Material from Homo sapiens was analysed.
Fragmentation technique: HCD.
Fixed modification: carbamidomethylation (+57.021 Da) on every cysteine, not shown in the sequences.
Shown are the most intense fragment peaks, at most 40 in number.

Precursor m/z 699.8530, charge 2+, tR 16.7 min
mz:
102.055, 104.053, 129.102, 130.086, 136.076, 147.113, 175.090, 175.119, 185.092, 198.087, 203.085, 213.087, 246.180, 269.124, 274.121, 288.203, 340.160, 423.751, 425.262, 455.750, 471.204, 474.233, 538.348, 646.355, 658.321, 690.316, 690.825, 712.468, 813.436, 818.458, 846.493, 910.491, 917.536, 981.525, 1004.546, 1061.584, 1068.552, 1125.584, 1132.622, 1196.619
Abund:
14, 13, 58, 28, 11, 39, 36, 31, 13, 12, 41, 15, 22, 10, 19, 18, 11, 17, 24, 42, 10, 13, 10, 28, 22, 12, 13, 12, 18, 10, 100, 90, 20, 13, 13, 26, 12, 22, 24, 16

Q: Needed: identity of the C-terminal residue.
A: Arginine [R].

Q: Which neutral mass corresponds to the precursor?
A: Using (m/z − 1.00728) × 2, the mass is 1397.691 Da.

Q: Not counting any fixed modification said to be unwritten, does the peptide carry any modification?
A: Yes: oxidation on M8.

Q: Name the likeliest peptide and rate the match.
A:
1. MAAGSAPM(ox)QLHLR, 99%

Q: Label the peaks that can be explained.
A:
mz,ion
104.05,imm(M)
175.09,a2
175.12,y1
203.09,b2
274.12,b3
288.20,y2
423.75,y7-CH4SO++
425.26,y3
455.75,y7++
471.20,b6-H2O
538.35,y4
813.44,y6
846.49,y7-CH4SO
910.49,y7
917.54,y8-CH4SO
981.53,y8
1061.58,y10-CH4SO
1068.55,y9
1125.58,y10
1132.62,y11-CH4SO
1196.62,y11

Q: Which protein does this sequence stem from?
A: Apolipoprotein M (APOM, O95445), residues 73 to 85.